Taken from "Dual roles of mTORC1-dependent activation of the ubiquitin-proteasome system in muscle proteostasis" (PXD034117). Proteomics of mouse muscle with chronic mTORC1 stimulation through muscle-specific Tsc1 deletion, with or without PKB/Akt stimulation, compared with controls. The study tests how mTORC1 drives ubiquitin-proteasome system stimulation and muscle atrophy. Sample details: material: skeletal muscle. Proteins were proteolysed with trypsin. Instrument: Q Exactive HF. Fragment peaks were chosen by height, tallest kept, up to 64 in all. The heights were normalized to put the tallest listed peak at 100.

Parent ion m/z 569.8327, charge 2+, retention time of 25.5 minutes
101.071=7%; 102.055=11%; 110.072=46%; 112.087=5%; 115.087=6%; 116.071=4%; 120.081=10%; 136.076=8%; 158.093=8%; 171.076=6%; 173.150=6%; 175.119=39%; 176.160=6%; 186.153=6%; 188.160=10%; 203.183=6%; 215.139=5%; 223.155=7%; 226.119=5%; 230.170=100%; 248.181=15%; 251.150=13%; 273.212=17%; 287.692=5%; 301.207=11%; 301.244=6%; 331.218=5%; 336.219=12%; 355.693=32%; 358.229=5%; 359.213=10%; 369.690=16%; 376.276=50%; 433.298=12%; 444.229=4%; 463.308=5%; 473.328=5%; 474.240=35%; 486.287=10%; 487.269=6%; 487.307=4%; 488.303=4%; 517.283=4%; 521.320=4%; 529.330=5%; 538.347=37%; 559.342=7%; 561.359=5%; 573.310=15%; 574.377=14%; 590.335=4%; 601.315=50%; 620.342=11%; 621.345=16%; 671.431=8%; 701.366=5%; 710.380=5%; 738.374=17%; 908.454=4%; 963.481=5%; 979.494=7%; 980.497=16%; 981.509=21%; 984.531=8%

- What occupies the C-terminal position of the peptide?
  Residue: arginine (R).

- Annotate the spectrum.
  175.119: y1 +R
538.347: y4 +HLL
301.207: b1 +[TMT6plex]-A
358.229: b2 +G
486.287: b3 +Q
601.315: b4 +D
738.374: b5 +H
369.690: b5++
158.093: y1-NH3
521.320: y4-NH3
273.212: a1
710.380: a5
101.071: Q immonium
110.072: H immonium
112.087: R-NH3 immonium
230.170: whole tag

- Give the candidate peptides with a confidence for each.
  * [TMT6plex]-AGQDHLLR [95%]

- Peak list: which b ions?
  b1, b2, b3, b4 and b5.

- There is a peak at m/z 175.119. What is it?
  m/z 175.119: y1, the last residue (R), charge 1+.

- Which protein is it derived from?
  UDP-N-acetylhexosamine pyrophosphorylase-like protein 1 (Uap1l1, Q3TW96), residues 14 to 21.

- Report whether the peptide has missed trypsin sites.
  Missed sites: 0.